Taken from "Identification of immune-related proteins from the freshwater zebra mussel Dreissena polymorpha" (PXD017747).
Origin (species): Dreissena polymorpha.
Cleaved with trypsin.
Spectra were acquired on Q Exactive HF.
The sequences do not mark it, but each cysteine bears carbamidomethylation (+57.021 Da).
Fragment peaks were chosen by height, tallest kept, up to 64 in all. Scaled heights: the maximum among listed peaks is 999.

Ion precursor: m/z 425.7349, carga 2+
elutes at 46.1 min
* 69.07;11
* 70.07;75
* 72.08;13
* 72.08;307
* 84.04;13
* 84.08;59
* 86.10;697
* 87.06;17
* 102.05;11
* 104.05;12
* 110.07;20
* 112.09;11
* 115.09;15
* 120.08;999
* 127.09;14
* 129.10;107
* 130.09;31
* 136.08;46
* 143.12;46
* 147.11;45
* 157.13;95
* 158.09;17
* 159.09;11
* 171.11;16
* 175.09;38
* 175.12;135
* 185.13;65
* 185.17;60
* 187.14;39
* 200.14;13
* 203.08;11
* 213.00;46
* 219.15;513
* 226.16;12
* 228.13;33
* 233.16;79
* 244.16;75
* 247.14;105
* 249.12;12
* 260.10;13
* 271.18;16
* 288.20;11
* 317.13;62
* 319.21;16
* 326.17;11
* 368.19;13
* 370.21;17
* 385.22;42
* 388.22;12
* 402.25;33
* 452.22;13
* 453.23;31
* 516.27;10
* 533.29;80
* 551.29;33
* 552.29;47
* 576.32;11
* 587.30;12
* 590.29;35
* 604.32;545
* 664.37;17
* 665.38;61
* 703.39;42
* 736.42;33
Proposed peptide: FVAMNIR
Confidence in the match: 99%
Mods: none
Chemical formula: C38H63N11O9S
Calculated monoisotopic mass: 849.4531 Da
Bond coverage: 6 of 6
Precursor neutral mass: 849.455 Da
Marked peaks: [(72.08, "Imm-V"), (86.10, "Imm-L/I"), (87.06, "Imm-N"), (104.05, "Imm-M"), (112.09, "Imm-R-NH3"), (120.08, "Imm-F"), (143.12, "internal-VA-CO"), (158.09, "y1-NH3"), (171.11, "internal-VA"), (175.09, "internal-AM-CO"), (175.12, "y1"), (200.14, "internal-NI-CO"), (203.08, "internal-AM"), (219.15, "a2"), (228.13, "internal-NI"), (247.14, "b2"), (271.18, "y2-NH3"), (288.20, "y2"), (317.13, "internal-AMN"), (385.22, "y3-NH3"), (402.25, "y3"), (516.27, "y4-NH3"), (533.29, "y4"), (587.30, "y5-NH3"), (604.32, "y5"), (703.39, "y6")]